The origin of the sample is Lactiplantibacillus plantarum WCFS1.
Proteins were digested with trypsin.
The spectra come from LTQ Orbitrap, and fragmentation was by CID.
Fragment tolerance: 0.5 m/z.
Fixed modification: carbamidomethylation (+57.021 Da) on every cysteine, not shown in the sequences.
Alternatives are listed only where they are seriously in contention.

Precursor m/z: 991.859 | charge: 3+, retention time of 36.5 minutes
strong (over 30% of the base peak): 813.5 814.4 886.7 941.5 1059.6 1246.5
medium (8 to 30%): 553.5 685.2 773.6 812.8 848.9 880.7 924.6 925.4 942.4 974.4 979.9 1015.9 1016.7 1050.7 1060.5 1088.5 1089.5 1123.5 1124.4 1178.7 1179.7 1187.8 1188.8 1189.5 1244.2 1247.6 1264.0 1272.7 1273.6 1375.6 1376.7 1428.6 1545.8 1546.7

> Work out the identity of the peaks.
813.5 is y6+; 941.5 is y7+ +Q; 1088.5 is y8+ +F; 1189.5 is y9+ +T; 1246.5 is y10+ +G; 1375.6 is y11+ +E; 1545.8 is y13+ +GL; 773.6 is y13++; 1015.9 is y18++; 1059.6 is y19++ +S; 1123.5 is y20++ +K; 1187.8 is y21++ +Q; 1244.2 is y22++ +L; 1272.7 is y23++ +G; 848.9 is y23+++; 886.7 is y24+++ +L; 1428.6 is b14+; 1050.7 is y19-H2O++; 1178.7 is y21-H2O++; 880.7 is y15++ or y24-H2O+++; 814.4 is y6+ 13C; 942.4 is y7+ 13C; 1089.5 is y8+ 13C; 1247.6 is y10+ 13C; 1376.7 is y11+ 13C; 1546.7 is y13+ 13C

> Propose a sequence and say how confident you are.
SNDLGLQKSGTLTIGLEGTFQPYSYRK (99%)

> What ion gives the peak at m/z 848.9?
The ion y23+++ accounts for m/z 848.9: the last 23 residues (GLQKSGTLTIGLEGTFQPYSYRK), charge 3+.

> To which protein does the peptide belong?
Cystine ABC transporter, substrate binding protein (lp_3209, F9UTB5), residues 34 to 60.

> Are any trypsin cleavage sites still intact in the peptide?
Yes, 2; the enzyme did not cut after K8 and R26.

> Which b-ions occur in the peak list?
b14.